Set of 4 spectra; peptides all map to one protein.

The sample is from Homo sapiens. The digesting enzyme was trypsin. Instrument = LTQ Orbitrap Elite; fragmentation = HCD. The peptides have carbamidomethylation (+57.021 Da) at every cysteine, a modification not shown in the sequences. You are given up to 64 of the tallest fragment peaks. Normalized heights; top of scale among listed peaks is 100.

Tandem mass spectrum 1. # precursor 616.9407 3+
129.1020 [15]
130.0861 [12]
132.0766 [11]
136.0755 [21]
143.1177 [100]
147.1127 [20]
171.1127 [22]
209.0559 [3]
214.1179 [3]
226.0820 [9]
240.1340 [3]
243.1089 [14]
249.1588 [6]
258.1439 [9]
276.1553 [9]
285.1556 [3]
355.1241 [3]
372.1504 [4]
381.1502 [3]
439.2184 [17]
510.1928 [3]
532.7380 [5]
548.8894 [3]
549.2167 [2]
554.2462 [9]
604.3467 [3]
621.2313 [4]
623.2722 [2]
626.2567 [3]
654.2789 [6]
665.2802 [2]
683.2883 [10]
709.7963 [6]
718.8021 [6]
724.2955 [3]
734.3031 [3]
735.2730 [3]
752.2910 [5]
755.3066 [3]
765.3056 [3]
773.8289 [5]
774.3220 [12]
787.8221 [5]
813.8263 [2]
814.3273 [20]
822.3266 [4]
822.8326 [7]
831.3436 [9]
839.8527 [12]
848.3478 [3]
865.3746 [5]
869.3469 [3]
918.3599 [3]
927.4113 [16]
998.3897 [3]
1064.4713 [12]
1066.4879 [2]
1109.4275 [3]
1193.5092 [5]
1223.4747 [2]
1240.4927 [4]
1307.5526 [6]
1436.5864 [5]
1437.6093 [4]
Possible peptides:
- AVNQENEHLMEDYEK | secure
Matched peaks:
129.1020 [15] "y1-18"
130.0861 [12] "y1-17"
132.0766 [11] "?"
136.0755 [21] "Imm-Y"
143.1177 [100] "a2"
147.1127 [20] "y1"
171.1127 [22] "b2"
209.0559 [3] "?"
214.1179 [3] "int(VN)"
226.0820 [9] "?"
240.1340 [3] "?"
243.1089 [14] "int(NQ)"
249.1588 [6] "?"
258.1439 [9] "y2-18"
276.1553 [9] "y2"
285.1556 [3] "b3"
355.1241 [3] "?"
372.1504 [4] "int(NQE)"
381.1502 [3] "int(NEH)"
439.2184 [17] "y3"
510.1928 [3] "int(ENEH)"
532.7380 [5] "y8^2"
548.8894 [3] "?"
549.2167 [2] "?"
554.2462 [9] "y4"
604.3467 [3] "?"
621.2313 [4] "?"
623.2722 [2] "?"
626.2567 [3] "?"
654.2789 [6] "y10^2"
665.2802 [2] "y5-18"
683.2883 [10] "y5"
709.7963 [6] "y11-18^2"
718.8021 [6] "y11^2"
724.2955 [3] "?"
734.3031 [3] "?"
735.2730 [3] "?"
752.2910 [5] "?"
755.3066 [3] "?"
765.3056 [3] "?"
773.8289 [5] "y12-18^2"
774.3220 [12] "y12-17^2"
787.8221 [5] "?"
813.8263 [2] "?"
814.3273 [20] "y6"
822.3266 [4] "?"
822.8326 [7] "?"
831.3436 [9] "y13-17^2"
839.8527 [12] "y13^2"
848.3478 [3] "?"
865.3746 [5] "?"
869.3469 [3] "?"
918.3599 [3] "?"
927.4113 [16] "y7"
998.3897 [3] "?"
1064.4713 [12] "y8"
1066.4879 [2] "?"
1109.4275 [3] "?"
1193.5092 [5] "y9"
1223.4747 [2] "?"
1240.4927 [4] "?"
1307.5526 [6] "y10"
1436.5864 [5] "y11"
1437.6093 [4] "?"

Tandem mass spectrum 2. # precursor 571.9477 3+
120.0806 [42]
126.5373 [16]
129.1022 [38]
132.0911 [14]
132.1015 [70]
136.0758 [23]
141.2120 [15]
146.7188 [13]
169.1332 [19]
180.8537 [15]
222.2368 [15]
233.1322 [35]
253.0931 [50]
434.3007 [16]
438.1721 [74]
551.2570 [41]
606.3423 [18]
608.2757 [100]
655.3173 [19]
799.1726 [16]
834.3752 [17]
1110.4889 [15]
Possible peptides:
- DHGGALGPEEFKACLI | secure
Matched peaks:
120.0806 [42] "Imm-F"
126.5373 [16] "?"
129.1022 [38] "?"
132.0911 [14] "?"
132.1015 [70] "y1"
136.0758 [23] "?"
141.2120 [15] "?"
146.7188 [13] "?"
169.1332 [19] "?"
180.8537 [15] "?"
222.2368 [15] "?"
233.1322 [35] "?"
253.0931 [50] "b2"
434.3007 [16] "?"
438.1721 [74] "b5"
551.2570 [41] "b6"
606.3423 [18] "?"
608.2757 [100] "b7"
655.3173 [19] "b13^2"
799.1726 [16] "?"
834.3752 [17] "b9"
1110.4889 [15] "b11"

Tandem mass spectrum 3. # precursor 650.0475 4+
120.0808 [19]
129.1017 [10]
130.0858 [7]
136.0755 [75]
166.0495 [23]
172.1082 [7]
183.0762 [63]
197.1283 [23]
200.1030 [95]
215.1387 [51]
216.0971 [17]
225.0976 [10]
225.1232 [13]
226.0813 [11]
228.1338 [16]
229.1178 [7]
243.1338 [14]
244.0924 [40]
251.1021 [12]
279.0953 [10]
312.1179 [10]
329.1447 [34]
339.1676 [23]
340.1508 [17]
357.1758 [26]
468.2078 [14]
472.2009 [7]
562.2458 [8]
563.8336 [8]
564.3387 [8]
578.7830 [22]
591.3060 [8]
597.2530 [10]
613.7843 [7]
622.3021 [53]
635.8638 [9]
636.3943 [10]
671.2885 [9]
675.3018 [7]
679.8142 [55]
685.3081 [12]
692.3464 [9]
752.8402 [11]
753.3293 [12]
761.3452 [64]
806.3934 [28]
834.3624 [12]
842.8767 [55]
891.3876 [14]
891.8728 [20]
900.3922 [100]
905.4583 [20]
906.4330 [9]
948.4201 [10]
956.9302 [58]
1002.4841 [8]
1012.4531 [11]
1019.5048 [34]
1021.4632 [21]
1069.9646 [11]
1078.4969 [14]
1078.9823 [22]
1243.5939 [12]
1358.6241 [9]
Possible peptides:
- AQELNELDYYDSHNVNTRCQK | secure
Matched peaks:
120.0808 [19] "?"
129.1017 [10] "y1-18"
130.0858 [7] "y1-17"
136.0755 [75] "Imm-Y"
166.0495 [23] "?"
172.1082 [7] "a2"
183.0762 [63] "b2-17"
197.1283 [23] "?"
200.1030 [95] "b2"
215.1387 [51] "int(EL-28)"
216.0971 [17] "int(NT)"
225.0976 [10] "int(SH)"
225.1232 [13] "int(EL-18)"
226.0813 [11] "int(NE-18)"
228.1338 [16] "int(LN)"
229.1178 [7] "int(LD)"
243.1338 [14] "int(EL)"
244.0924 [40] "int(NE)"
251.1021 [12] "int(DY-28)"
279.0953 [10] "int(DY)"
312.1179 [10] "b3-17"
329.1447 [34] "b3"
339.1676 [23] "int(ELN-18)"
340.1508 [17] "?"
357.1758 [26] "int(ELN)"
468.2078 [14] "?"
472.2009 [7] "int(NELD)"
562.2458 [8] "y13^3"
563.8336 [8] "?"
564.3387 [8] "?"
578.7830 [22] "y9^2"
591.3060 [8] "y4"
597.2530 [10] "?"
613.7843 [7] "y10-17^2"
622.3021 [53] "y10^2"
635.8638 [9] "?"
636.3943 [10] "?"
671.2885 [9] "?"
675.3018 [7] "?"
679.8142 [55] "y11^2"
685.3081 [12] "b6"
692.3464 [9] "y5"
752.8402 [11] "y12-17^2"
753.3293 [12] "?"
761.3452 [64] "y12^2"
806.3934 [28] "y6"
834.3624 [12] "y13-17^2"
842.8767 [55] "y13^2"
891.3876 [14] "y14-18^2"
891.8728 [20] "y14-17^2"
900.3922 [100] "y14^2"
905.4583 [20] "y7"
906.4330 [9] "?"
948.4201 [10] "y15-17^2"
956.9302 [58] "y15^2"
1002.4841 [8] "y8-17"
1012.4531 [11] "y16-18^2"
1019.5048 [34] "y8"
1021.4632 [21] "y16^2"
1069.9646 [11] "y17-17^2"
1078.4969 [14] "?"
1078.9823 [22] "?"
1243.5939 [12] "y10"
1358.6241 [9] "y11"

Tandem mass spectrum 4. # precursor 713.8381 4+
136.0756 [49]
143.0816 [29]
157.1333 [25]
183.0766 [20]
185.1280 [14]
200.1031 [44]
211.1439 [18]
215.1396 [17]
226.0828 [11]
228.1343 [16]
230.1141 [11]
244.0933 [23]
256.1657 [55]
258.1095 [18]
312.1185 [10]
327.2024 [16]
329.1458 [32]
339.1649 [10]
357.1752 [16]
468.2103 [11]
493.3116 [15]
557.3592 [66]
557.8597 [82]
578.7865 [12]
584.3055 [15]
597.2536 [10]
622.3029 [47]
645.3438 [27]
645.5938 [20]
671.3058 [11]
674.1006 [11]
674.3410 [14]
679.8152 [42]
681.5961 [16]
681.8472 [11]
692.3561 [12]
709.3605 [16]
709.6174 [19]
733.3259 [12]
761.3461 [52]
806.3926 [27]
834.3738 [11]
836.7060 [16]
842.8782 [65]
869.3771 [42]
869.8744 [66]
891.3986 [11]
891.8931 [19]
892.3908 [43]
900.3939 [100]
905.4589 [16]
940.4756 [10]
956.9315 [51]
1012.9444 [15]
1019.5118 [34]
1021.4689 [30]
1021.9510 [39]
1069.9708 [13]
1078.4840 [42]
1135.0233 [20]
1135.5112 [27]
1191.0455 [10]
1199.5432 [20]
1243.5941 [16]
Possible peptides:
- AAIAQELNELDYYDSHNVNTRCQK | secure
Matched peaks:
136.0756 [49] "Imm-Y"
143.0816 [29] "b2"
157.1333 [25] "int(AI-28)"
183.0766 [20] "?"
185.1280 [14] "int(AI)"
200.1031 [44] "int(AQ)"
211.1439 [18] "?"
215.1396 [17] "?"
226.0828 [11] "int(NE-18)"
228.1343 [16] "int(LN)"
230.1141 [11] "int(QE-28)"
244.0933 [23] "int(NE)"
256.1657 [55] "b3"
258.1095 [18] "int(QE)"
312.1185 [10] "?"
327.2024 [16] "b4"
329.1458 [32] "int(AQE)"
339.1649 [10] "int(ELN-18)"
357.1752 [16] "int(ELN)"
468.2103 [11] "?"
493.3116 [15] "?"
557.3592 [66] "?"
557.8597 [82] "?"
578.7865 [12] "y9^2"
584.3055 [15] "b6"
597.2536 [10] "?"
622.3029 [47] "y10^2"
645.3438 [27] "?"
645.5938 [20] "?"
671.3058 [11] "y11-17^2"
674.1006 [11] "?"
674.3410 [14] "y5-18"
679.8152 [42] "y11^2"
681.5961 [16] "?"
681.8472 [11] "?"
692.3561 [12] "y5"
709.3605 [16] "?"
709.6174 [19] "?"
733.3259 [12] "?"
761.3461 [52] "y12^2"
806.3926 [27] "y6"
834.3738 [11] "y13-17^2"
836.7060 [16] "?"
842.8782 [65] "y13^2"
869.3771 [42] "?"
869.8744 [66] "?"
891.3986 [11] "y14-18^2"
891.8931 [19] "y14-17^2"
892.3908 [43] "?"
900.3939 [100] "y14^2"
905.4589 [16] "y7"
940.4756 [10] "b9"
956.9315 [51] "y15^2"
1012.9444 [15] "y16-17^2"
1019.5118 [34] "y8"
1021.4689 [30] "y16^2"
1021.9510 [39] "?"
1069.9708 [13] "y17-17^2"
1078.4840 [42] "y17^2"
1135.0233 [20] "y18^2"
1135.5112 [27] "?"
1191.0455 [10] "y19-17^2"
1199.5432 [20] "y19^2"
1243.5941 [16] "y10"

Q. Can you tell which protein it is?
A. Alpha-actinin-4 (ACTN4, O43707).

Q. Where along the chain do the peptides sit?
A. AVNQENEHLMEDYEK (286-300), AAIAQELNELDYYDSHNVNTRCQK (474-497), AQELNELDYYDSHNVNTRCQK (477-497), DHGGALGPEEFKACLI (780-795).

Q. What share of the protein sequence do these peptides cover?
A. Coverage by residue: 55 of 911 (6%).